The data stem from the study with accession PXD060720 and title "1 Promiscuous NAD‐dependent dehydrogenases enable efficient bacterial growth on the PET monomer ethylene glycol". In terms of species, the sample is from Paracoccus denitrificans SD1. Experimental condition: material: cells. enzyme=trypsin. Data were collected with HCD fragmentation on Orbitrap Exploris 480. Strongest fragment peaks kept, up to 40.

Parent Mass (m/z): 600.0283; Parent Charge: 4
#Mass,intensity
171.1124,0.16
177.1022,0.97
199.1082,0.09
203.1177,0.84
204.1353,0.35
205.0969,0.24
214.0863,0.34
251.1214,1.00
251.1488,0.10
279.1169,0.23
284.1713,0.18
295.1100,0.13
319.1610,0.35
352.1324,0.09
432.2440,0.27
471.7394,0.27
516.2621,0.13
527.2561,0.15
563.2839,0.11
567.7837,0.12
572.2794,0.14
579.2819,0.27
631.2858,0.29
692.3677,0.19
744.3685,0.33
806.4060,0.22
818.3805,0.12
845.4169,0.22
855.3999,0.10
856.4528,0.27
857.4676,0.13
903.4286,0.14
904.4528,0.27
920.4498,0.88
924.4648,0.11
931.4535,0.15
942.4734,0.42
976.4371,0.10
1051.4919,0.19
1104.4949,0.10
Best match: GFM(+15.99)TTIHSYTGDQPTLDTMHK
Match confidence: 90%
Runners-up: none in contention
Elemental formula: C103H157N27O35S2 | Theoretical neutral mass: 2396.0777 Da | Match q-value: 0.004 | From protein: Glyceraldehyde-3-phosphate dehydrogenase (Pden_4465, A1BAI5) | Location: 172-192 | Organism: Paracoccus denitrificans | Residues the ladder does not order: G1-F2, T4-Q13, T18-M19, H20-K21
Assignments: 284.1713 y2 +HK | 516.2621 y4 +TM | 631.2858 y5 +D | 744.3685 y6 +L | 845.4169 y7 +T | 942.4734 y8 +P | 471.7394 y8²⁺ | 205.0969 b2 +GF | 352.1324 b3 +M(+15.99) | 924.4648 y8-H2O | 527.2561 y9-NH3²⁺ | 177.1022 a2